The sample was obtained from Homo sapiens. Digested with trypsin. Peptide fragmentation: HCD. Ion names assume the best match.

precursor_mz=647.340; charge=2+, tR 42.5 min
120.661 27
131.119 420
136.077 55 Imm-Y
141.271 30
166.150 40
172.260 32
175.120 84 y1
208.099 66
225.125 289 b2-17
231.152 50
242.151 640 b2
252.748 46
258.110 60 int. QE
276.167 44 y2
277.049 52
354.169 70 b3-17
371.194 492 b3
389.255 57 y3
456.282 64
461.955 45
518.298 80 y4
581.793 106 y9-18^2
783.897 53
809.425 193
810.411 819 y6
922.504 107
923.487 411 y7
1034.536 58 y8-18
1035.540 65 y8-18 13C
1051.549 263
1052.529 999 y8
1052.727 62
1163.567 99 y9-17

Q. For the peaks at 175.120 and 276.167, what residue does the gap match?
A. The gap is 101.047, which matches threonine (T), residue mass 101.048.

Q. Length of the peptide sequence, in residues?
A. Residue count: 10.

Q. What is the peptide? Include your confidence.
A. LQEIYQ(+0.98)ELTR, almost certain

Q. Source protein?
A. C-type lectin domain family 4 member M (CLEC4M, Q9H2X3), residues 132 to 141 (not unique: other genes encoding it, 1).

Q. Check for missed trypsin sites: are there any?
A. None.

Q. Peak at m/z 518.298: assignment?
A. The ion y4 accounts for m/z 518.298: the last 4 residues (ELTR), charge 1+.

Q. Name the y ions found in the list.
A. y1, y2, y3, y4, y6, y7 and y8.